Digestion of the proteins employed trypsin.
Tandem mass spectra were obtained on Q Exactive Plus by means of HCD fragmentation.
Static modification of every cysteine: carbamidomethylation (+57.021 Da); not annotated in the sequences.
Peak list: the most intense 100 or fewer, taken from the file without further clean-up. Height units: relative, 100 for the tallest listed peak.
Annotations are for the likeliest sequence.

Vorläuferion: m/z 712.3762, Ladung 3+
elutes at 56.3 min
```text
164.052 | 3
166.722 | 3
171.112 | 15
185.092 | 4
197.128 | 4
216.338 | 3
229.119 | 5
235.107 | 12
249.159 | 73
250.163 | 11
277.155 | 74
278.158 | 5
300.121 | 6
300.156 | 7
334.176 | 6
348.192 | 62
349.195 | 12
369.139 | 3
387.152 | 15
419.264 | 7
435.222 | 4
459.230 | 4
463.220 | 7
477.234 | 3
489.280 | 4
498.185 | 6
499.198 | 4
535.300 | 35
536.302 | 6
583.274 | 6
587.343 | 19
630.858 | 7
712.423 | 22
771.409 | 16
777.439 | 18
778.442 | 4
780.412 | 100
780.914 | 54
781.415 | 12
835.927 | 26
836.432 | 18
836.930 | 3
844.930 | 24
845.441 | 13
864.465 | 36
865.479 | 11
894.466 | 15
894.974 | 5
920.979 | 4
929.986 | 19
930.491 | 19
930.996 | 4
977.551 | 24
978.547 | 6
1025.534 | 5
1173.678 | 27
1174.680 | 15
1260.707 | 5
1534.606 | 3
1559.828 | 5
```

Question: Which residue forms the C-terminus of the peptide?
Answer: The residue is lysine (K).

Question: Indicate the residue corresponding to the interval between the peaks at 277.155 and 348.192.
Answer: A difference of 71.037 is observed; it matches alanine (A), residue mass 71.037.

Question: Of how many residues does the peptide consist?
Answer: 21 residues long.

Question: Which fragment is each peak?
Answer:
780.412	y(16)++
277.155	b(2)
249.159	a(2)
348.192	b(3)
780.914	y(16)++ 13C
864.465	y(9)
535.300	y(5)
1173.678	y(12)
835.927	y(17)-H2O++
844.930	y(17)++
977.551	y(10)
929.986	y(19)++
587.343	y(12)++
930.491	y(19)++ 13C
836.432	y(17)-H2O++ 13C
777.439	y(8)
771.409	y(16)-H2O++
894.466	y(18)++
1174.680	y(12) 13C
171.112	int. AV
387.152	int. PSDS
235.107	int. YA
781.415	y(16)++ 13C2
349.195	b(3) 13C
250.163	a(2) 13C
630.858	y(13)++
463.220	int. YAVE
300.156	int. AVE
300.121	int. PSD
334.176	int. YAV
536.302	y(5) 13C
978.547	y(10) 13C
583.274	int. PSDSPV
894.974	y(18)++ 13C
278.158	b(2) 13C
1559.828	y(16)
229.119	int. VE
1260.707	y(13)
930.996	y(19)++ 13C2
778.442	y(8) 13C
197.128	int. PV
185.092	int. PS
489.280	y(10)++
920.979	y(19)-H2O++
836.930	y(17)-H2O++ 13C2

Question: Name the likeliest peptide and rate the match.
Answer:
  IYAVEPSDSPVLSGGKPGPHK, almost certain, 99%